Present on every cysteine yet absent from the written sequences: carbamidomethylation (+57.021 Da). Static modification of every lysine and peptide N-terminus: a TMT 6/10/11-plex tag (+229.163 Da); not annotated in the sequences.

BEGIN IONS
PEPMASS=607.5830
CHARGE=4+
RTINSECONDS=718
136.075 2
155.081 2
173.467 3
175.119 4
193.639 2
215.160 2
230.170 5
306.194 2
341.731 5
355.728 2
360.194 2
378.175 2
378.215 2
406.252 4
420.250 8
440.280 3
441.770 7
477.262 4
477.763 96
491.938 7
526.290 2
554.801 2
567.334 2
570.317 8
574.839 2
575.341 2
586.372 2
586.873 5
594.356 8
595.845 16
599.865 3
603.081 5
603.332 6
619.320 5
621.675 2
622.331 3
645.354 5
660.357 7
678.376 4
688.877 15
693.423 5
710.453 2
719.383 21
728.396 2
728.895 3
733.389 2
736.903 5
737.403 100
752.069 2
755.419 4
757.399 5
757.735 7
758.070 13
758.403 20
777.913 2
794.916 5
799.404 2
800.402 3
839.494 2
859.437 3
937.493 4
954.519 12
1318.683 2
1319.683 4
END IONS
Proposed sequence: RAPGVEDPGEGGKPGAVYGR, secure
Elemental formula: C100[13C]8H173N29[15N]2O32 | Calculated monoisotopic mass: 2426.3072 Da | Share of listed intensity explained: 76% | Bonds covered: 15 of 19 | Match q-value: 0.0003 | Protein: Uncharacterized protein (CTHT_0020030, G0S382) | Residues: 482-501 | Taxon: Chaetomium thermophilum
Peak annotations:
737.403	y13²⁺
477.763	b7²⁺
719.383	y7
595.845	y10²⁺
688.877	y12²⁺
954.519	b7
420.250	b6²⁺
594.356	b4-NH3
570.317	b13³⁺
491.938	y13³⁺
603.332	precursor-NH3⁴⁺
230.170	whole tag
619.320	b10²⁺
794.916	y14²⁺
645.354	b16³⁺
693.423	b5-NH3
603.081	precursor-H2O⁴⁺
678.376	b17³⁺
175.119	y1
755.419	int PGEGGK
622.331	y6
440.280	b2-NH3
728.895	y13-NH3²⁺
859.437	y15²⁺
839.494	b6
554.801	b9²⁺
306.194	b4²⁺
526.290	b8²⁺
728.396	y13-H2O²⁺
567.334	y9²⁺
621.675	b15³⁺
136.075	Y immonium
155.081	int PG
360.194	y7²⁺
355.728	b5²⁺
710.453	b5
193.639	b1²⁺
378.175	y3-NH3

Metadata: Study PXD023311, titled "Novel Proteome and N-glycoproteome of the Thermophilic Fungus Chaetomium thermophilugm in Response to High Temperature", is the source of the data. The sample originates from Thermochaetoides thermophila. Digested with trypsin. Run on Q Exactive Plus, fragmented with HCD.